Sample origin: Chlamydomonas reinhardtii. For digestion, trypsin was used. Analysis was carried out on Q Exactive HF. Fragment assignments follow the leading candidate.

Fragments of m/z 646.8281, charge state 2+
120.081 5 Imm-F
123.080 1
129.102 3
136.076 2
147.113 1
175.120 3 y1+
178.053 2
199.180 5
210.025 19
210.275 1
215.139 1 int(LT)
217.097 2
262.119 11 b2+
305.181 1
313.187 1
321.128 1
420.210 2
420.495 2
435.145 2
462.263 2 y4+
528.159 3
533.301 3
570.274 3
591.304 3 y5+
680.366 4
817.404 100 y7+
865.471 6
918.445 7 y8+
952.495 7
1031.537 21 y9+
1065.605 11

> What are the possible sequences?
FNLTPEELSSR
Estimated probability: 0.99

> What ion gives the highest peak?
That's y7+ at m/z 817.404, in other words the last 7 residues (PEELSSR), charge 1+.

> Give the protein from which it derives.
Syntaxin 6 (CHLRE_06g290100v5, Q8S4W5), residues 73 to 83.

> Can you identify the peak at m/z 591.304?
It is y5+ at m/z 591.304: the last 5 residues (ELSSR), charge 1+.

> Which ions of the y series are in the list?
y1, y4, y5, y7, y8 and y9.